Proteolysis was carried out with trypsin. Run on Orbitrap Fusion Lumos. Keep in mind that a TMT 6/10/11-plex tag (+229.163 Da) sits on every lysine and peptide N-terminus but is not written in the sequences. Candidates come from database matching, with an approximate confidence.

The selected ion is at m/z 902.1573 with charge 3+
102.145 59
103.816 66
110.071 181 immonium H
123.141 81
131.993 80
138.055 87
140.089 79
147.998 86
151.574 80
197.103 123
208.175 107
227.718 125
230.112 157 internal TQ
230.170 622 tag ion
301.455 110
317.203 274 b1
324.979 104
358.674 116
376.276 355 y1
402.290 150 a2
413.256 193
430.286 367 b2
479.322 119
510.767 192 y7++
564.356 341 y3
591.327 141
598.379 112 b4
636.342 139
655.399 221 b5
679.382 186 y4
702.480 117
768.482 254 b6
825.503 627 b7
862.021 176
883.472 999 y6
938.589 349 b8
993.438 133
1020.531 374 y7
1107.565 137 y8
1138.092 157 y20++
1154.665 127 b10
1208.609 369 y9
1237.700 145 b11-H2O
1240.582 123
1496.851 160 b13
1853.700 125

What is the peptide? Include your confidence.
SLPAGLGLSETQITSHGFDSTK
Estimated confidence: firm, 99%
Competing matches: none

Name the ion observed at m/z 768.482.
Ion: b6. m/z: 768.482. Corresponds to the first 6 residues (SLPAGL), charge 1+.